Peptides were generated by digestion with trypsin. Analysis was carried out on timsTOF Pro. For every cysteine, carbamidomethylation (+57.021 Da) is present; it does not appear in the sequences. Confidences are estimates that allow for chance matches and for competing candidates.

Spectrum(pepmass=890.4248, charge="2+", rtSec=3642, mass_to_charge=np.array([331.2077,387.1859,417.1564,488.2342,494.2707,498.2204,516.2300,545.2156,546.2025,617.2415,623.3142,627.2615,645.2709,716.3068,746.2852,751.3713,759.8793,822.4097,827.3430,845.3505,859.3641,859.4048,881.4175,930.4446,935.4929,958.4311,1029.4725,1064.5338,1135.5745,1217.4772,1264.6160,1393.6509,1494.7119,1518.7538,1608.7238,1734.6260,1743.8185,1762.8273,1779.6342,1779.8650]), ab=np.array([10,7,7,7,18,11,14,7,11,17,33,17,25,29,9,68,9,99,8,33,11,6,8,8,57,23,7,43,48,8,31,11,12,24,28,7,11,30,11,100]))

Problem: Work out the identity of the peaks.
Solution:
331.2077: y3 +GVR
494.2707: y4 +Y
623.3142: y5 +E
751.3713: y6 +Q
822.4097: y7 +A
935.4929: y8 +L
1064.5338: y9 +E
1135.5745: y10 +A
1264.6160: y11 +E
1393.6509: y12 +E
1494.7119: y13 +T
387.1859: b4
516.2300: b5 +E
645.2709: b6 +E
716.3068: b7 +A
845.3505: b8 +E
958.4311: b9 +L
1029.4725: b10 +A
498.2204: b5-H2O
627.2615: b6-H2O
827.3430: b8-H2O
488.2342: a5
930.4446: a9
881.4175: parent-H2O(2+)

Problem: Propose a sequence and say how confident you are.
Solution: VDATEEAELAQEYGVR [confident, 99%]

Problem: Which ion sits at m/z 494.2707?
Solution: You are looking at y4 at m/z 494.2707, which corresponds to the last 4 residues (YGVR), charge 1+.

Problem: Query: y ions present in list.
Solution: y3, y4, y5, y6, y7, y8, y9, y10, y11, y12 and y13.

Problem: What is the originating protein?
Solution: Protein disulfide-isomerase (P4HB, A0A674DRI7, Salmo trutta), residues 111 to 126.

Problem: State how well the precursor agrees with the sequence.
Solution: The theoretical value, m/z 890.4234, yields a relative error of +1.6 ppm.